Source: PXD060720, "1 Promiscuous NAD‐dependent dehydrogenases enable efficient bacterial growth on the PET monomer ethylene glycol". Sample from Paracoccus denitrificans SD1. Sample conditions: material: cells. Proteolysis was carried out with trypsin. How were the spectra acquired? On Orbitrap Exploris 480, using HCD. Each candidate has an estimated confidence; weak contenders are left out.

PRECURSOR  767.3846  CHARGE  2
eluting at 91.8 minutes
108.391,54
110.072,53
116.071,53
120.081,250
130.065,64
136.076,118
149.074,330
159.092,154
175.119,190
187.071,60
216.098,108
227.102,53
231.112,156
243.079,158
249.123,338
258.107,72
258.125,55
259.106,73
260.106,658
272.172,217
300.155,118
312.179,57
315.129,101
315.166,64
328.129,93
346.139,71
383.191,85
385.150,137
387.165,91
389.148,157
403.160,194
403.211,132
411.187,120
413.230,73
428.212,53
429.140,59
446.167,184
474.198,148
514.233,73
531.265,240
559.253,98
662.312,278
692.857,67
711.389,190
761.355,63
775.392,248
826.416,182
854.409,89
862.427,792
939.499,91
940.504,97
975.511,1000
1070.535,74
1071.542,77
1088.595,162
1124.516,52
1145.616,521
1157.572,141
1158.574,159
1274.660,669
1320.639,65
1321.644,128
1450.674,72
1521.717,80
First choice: MQEGILSLMQMPR
Probability correct: 99%
Modifications: none; Chemical formula: C64H112N18O19S3; Calculated monoisotopic mass: 1532.7513 Da; Explained intensity: 57%; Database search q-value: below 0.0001; Source protein: Acetyl-coenzyme A carboxylase carboxyl transferase subunit beta (accD, A1B3I5); Position in protein: 169-181; Neutral mass: 1532.755 Da; Order taken from the database: M1-Q2
Labelled peaks: y1 at 175.12; internal EG at 187.07; b2-NH3 at 243.08; internal QE at 258.11; b2 at 260.11; y2 at 272.17; internal EGI at 300.16; internal QEG at 315.13; b3 at 389.15; y3 at 403.21; internal QEGI at 428.21; b4-NH3 at 429.14; b4 at 446.17; y4 at 531.27; b5 at 559.25; y5 at 662.31; y12-H2O++ at 692.86; y6 at 775.39; y7 at 862.43; y8 at 975.51; y9 at 1088.60; y10 at 1145.62; y11 at 1274.66
Likely co-fragmented peptide: EFSGAVWAEYSMLDGQLTHR (3+, m/z 766.36): y2 at 312.18; y6 at 711.39; y7 at 826.42; y8 at 939.50; y9 at 1070.54; y10 at 1157.57; y11 at 1320.64